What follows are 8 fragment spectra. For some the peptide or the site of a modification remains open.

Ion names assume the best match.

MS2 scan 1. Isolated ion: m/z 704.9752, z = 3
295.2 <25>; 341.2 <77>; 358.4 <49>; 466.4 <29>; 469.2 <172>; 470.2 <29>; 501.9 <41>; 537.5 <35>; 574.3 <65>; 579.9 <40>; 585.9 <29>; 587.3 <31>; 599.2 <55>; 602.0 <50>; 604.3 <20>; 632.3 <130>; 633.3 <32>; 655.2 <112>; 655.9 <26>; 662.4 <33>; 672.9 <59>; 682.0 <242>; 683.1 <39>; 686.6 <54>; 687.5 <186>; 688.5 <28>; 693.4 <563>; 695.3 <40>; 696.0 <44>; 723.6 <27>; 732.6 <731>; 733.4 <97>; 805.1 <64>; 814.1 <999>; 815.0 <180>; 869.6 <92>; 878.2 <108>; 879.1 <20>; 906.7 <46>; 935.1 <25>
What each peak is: {"b4-18": 341.2, "y9(2+)": 466.4, "b5-18": 469.2, "y10(2+)": 501.9, "y5": 574.3, "y12(2+)": 602.0, "b6-18": 632.3, "b6-18 isotope": 633.3, "y13(2+)": 682.0, "y14(2+)": 732.6, "y15(2+)": 814.1, "y16(2+)": 878.2, "y17(2+)": 906.7, "y18(2+)": 935.1}
Sequences that fit:
1) EN[Deamidated]GGQYTC[Carbamidomethyl]EAATQGAPSDKK - fairly confident
2) ENGGQ[Deamidated]YTC[Carbamidomethyl]EAATQGAPSDKK - doubtful
The doubt is over which residue is modified.
Modifications: deamidation on N2 and carbamidomethylation on C8 | Calculated monoisotopic mass: 2111.9066 Da | Intensity explained: 58%

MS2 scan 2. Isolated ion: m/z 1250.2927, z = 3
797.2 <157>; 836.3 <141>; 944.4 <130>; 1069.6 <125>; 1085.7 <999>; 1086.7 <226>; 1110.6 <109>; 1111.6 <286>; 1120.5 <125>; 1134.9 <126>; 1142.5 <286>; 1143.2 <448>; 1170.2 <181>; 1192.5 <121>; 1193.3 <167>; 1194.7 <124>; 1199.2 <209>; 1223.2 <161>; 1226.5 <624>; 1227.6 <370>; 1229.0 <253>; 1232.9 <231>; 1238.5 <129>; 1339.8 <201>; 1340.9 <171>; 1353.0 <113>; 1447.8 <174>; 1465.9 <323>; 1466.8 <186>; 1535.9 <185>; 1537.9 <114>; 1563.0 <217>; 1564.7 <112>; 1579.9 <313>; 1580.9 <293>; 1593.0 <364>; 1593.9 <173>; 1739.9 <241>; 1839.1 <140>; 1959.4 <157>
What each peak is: {"y16(2+)": 797.2, "b9": 1069.6, "y21(2+)": 1085.7, "y11": 1111.6, "y22(2+)": 1142.5, "y23(2+)": 1199.2, "y12": 1226.5, "y12 isotope": 1227.6, "y13": 1339.8, "b13-18": 1447.8, "b13": 1465.9, "b13 isotope": 1466.8, "y15": 1535.9, "b14-17": 1563.0, "b14": 1579.9, "b14 isotope": 1580.9, "y16": 1593.0, "y16 isotope": 1593.9, "y17": 1739.9, "y18": 1839.1}
Sequences that fit:
1) ELPDEDKIELAVINPAYVM[Oxidation]GPVIN[Deamidated]GSMSTSSEVVK - fairly confident
Modifications: oxidation on M19 and deamidation on N24 | Calculated monoisotopic mass: 3747.8475 Da | Intensity explained: 64%

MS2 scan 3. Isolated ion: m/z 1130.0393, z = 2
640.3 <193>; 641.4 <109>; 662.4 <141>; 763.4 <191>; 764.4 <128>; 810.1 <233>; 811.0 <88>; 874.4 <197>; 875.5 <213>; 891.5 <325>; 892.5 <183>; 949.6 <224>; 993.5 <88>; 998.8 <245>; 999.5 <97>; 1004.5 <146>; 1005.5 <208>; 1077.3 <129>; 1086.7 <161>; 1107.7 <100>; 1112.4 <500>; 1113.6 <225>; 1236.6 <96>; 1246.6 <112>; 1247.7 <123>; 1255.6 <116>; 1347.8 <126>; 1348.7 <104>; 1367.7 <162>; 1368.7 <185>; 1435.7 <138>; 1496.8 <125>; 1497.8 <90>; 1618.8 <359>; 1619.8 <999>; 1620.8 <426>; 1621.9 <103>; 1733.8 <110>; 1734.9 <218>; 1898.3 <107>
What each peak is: {"b5": 640.3, "y6": 662.4, "y7": 763.4, "y15(2+)": 810.1, "y8-17": 874.4, "y8": 891.5, "y8 isotope": 892.5, "y18(2+)": 998.8, "y9": 1004.5, "b11-18": 1236.6, "y11": 1246.6, "y12": 1347.8, "y12 isotope": 1348.7, "b12": 1367.7, "y15": 1618.8, "y16": 1733.8}
Sequences that fit:
1) YVVYDPSSTIEIQTGDDDIK with an M+1 precursor - tentative
2) YVVYDPSSTIEIQ[Deamidated]TGDDDIK - doubtful
Deamidation and a 13C precursor both add about 1 Da.

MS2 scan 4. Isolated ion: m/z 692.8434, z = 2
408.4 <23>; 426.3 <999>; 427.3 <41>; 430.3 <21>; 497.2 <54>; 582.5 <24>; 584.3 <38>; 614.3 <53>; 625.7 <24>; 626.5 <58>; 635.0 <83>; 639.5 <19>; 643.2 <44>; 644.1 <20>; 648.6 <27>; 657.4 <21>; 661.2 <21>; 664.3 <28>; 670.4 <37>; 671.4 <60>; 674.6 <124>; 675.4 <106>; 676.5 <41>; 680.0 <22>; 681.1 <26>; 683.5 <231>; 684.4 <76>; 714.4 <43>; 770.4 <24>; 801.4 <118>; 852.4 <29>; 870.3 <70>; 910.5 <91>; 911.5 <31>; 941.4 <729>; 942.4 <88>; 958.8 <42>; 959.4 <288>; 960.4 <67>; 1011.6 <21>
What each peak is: {"y4": 430.3, "y6": 614.3, "y12(2+)": 635.0, "precursor-18(2+)": 683.5, "b7": 770.4, "y9": 910.5, "y9 isotope": 911.5, "y10": 1011.6}
Sequences that fit:
1) DQETPKAPSPADK with an M+1 precursor - leaning

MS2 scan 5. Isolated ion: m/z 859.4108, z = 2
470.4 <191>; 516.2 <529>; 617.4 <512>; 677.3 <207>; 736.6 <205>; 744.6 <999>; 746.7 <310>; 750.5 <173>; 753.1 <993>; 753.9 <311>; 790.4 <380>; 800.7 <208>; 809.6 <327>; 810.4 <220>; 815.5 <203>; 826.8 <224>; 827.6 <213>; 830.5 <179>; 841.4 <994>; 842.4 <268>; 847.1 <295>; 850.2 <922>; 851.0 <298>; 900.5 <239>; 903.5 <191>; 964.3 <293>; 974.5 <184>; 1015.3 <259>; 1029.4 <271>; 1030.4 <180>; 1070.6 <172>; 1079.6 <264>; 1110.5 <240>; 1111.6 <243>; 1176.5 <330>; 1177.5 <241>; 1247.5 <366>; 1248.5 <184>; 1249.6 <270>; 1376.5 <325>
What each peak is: {"b4": 470.4, "y12(2+)": 753.1, "y13(2+)": 809.6, "precursor-18(2+)": 850.2, "y7": 900.5, "y8": 1029.4, "y8 isotope": 1030.4, "y9": 1176.5, "y9 isotope": 1177.5, "y10": 1247.5, "y10 isotope": 1248.5, "y11": 1376.5}
Sequences that fit:
1) VLKEAFEC[Carbamidomethyl]EEFSTK with an M+1 precursor - confident
Modifications: carbamidomethylation on C8 | Calculated monoisotopic mass: 1715.8076 Da | Intensity explained: 34% | Organism: Magallana gigas

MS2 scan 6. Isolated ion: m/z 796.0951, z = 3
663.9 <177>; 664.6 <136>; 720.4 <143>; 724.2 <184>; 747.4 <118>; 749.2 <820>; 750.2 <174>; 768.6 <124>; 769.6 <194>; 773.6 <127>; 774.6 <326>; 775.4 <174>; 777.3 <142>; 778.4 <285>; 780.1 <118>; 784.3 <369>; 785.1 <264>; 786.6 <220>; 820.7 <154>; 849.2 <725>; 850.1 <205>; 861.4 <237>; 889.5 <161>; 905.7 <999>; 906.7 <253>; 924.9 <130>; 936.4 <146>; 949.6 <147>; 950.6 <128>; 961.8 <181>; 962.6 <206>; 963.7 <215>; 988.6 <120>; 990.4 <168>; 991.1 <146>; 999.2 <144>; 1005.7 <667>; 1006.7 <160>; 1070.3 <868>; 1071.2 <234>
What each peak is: {"y11(2+)": 663.9, "y12(2+)": 720.4, "y13(2+)": 749.2, "y14(2+)": 784.3, "b15(2+)": 820.7, "y15(2+)": 849.2, "b8": 889.5, "y16(2+)": 905.7, "y18(2+)": 1005.7, "y19(2+)": 1070.3}
Sequences that fit:
1) M[Oxidation]VESLLEAGLPEIIKENLSQR with an M+1 precursor - fairly confident
2) M[Oxidation]VESLLEAGLPEIIKEN[Deamidated]LSQR - doubtful
Deamidation and a 13C precursor both add about 1 Da.
Modifications: oxidation on M1 | Calculated monoisotopic mass: 2384.2621 Da | Intensity explained: 48%

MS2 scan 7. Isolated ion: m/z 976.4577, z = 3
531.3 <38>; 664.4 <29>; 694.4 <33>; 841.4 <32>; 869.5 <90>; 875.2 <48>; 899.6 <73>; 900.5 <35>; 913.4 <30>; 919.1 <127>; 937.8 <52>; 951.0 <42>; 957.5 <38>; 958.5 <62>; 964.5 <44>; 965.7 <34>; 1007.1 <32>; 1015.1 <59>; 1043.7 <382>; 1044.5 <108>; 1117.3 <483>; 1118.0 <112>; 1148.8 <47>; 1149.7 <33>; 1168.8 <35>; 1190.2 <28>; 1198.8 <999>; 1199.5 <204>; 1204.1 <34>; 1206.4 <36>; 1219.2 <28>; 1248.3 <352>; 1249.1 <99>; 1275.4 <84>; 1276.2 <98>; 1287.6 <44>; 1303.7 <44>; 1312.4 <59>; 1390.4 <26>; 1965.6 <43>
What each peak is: {"b5": 531.3, "b6": 694.4, "b7": 841.4, "y22-18(3+) or y22-17(3+)": 869.5, "y22(3+)": 875.2, "b16-18(2+) or y23(3+)": 919.1, "y16(2+)": 951.0, "y8": 957.5, "y17(2+)": 1015.1, "y18(2+)": 1043.7, "y19(2+)": 1117.3, "y20(2+)": 1198.8, "y21(2+) or b22(2+)": 1248.3, "y22(2+)": 1312.4}
Sequences that fit:
1) TAMQVYFGQQVVEEIMDSQRPGC[Carbamidomethyl]PR with an M+1 precursor - fairly confident
Modifications: carbamidomethylation on C23 | Calculated monoisotopic mass: 2925.3572 Da | Intensity explained: 65%

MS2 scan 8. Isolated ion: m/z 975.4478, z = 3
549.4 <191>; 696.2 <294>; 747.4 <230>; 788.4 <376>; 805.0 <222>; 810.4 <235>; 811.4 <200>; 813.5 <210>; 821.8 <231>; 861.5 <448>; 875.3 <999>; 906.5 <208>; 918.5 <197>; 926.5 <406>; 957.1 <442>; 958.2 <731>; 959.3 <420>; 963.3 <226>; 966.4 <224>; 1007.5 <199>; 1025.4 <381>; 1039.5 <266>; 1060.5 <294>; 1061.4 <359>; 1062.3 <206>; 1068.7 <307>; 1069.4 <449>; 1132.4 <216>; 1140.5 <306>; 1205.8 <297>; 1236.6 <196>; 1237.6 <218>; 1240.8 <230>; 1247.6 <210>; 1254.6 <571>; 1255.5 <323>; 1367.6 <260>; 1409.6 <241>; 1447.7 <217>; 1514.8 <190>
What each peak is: {"b8": 788.4, "y16(2+)": 861.5, "y9 or b9": 875.3, "y19(2+) or b19(2+)": 1025.4, "y10": 1061.4, "y10 isotope": 1062.3, "y20(2+)": 1069.4, "y11": 1132.4, "y22(2+)": 1205.8, "y23(2+)": 1240.8, "y12": 1247.6, "b14": 1447.7}
Sequences that fit:
1) GVSSIAC[Carbamidomethyl]ISVNDPFVMDAWGENQGAN[Deamidated]GK - tentative
2) GVSSIAC[Carbamidomethyl]ISVNDPFVMDAWGEN[Deamidated]QGANGK - doubtful
3) GVSSIAC[Carbamidomethyl]ISVNDPFVMDAWGENQ[Deamidated]GANGK - doubtful
The doubt is over which residue is modified.
Organism: Magallana gigas

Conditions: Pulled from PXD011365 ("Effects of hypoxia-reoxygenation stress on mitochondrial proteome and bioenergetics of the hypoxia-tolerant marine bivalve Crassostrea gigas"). Organism(s): Magallana gigas. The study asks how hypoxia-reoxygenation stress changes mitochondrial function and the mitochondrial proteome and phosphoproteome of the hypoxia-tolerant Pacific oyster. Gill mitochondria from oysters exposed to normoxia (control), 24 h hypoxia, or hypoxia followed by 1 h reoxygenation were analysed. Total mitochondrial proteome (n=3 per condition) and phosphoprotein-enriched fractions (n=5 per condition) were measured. Gill mitochondria isolated; total proteins separated by 1D PAGE and in-gel trypsin digested (LTQ Orbitrap Classic), or phosphoproteins enriched with Pro-Q Diamond, short 1D PAGE cleanup, in-gel digestion, StageTips; C18 nanoLC, data-dependent CID MS/MS on LTQ Orbitrap Velos. Enzyme: trypsin. MS2 resolution: low (0.5 m/z tolerance).